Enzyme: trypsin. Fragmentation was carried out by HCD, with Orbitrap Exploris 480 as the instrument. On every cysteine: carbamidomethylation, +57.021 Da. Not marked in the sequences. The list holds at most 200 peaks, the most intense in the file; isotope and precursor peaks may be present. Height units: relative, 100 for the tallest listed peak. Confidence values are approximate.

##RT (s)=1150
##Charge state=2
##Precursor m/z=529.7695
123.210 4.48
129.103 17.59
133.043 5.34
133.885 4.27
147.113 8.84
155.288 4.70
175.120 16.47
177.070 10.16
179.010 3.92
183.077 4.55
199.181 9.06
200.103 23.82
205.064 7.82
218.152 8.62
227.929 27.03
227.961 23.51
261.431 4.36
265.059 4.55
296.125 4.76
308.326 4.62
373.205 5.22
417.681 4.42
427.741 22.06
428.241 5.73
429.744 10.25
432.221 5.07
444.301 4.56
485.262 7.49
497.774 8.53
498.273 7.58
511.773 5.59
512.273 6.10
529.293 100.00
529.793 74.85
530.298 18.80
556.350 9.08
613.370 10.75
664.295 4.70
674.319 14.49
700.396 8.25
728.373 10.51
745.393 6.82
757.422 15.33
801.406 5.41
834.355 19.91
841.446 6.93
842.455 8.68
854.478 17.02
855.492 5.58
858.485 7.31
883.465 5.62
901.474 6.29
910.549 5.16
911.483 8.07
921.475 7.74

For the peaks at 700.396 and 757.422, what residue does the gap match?
The residue mass of glycine (G) is 57.021, which matches the gap of 57.026.

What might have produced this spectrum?
M[Oxidation]GPGSGPGALAK
Confidence in the match: confident, 99%

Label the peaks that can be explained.
y1-H2O at 129.103, y1 at 147.113, a2 at 177.070, b2 at 205.064, y2 at 218.152, y10^2 at 427.741, y10^2+i at 428.241, prec-CH4SO^2 at 497.774, prec-CH4SO^2+i at 498.273, y6 at 556.350, y7 at 613.370, y8 at 700.396, y9 at 757.422, y10 at 854.478, y11 at 911.483

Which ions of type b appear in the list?
b2.

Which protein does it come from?
Protein bassoon (Bsn, O88737, Mus musculus), residues 418 to 429.